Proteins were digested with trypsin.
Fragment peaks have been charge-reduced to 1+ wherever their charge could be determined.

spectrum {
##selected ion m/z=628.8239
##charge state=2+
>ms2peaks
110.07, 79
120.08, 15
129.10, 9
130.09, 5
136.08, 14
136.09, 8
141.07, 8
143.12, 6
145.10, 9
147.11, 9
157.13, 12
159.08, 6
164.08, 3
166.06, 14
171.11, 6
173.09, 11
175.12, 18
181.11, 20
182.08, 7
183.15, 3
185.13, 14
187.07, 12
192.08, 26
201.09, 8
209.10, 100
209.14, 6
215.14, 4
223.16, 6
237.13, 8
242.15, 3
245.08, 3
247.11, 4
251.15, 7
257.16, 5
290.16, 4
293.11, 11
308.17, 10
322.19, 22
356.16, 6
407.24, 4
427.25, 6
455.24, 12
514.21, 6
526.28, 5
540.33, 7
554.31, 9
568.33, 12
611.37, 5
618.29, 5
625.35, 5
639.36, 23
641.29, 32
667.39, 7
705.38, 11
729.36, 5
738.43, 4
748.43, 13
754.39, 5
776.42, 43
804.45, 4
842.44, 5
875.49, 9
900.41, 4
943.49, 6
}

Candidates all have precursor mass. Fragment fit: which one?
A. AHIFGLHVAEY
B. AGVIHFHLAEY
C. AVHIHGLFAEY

A, which is AHIFGLHVAEY.

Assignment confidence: firm
Marked peaks: 110.07 -> immonium H, 120.08 -> immonium F, 136.08 -> immonium Y, 143.12 -> GL-CO internal, 171.11 -> GL internal, 173.09 -> AE-CO internal, 181.11 -> a2+, 182.08 -> y1+, 201.09 -> AE internal, 209.10 -> b2+, 209.14 -> HV-CO internal, 223.16 -> HI-CO internal, 237.13 -> HV internal, 251.15 -> HI internal, 293.11 -> y2-H2O+, 308.17 -> GLH internal, 322.19 -> b3+, 407.24 -> GLHV internal, 455.24 -> HIFG internal, 526.28 -> b5+, 611.37 -> a6+, 618.29 -> y5+, 639.36 -> b6+, 748.43 -> a7+, 776.42 -> b7+, 875.49 -> b8+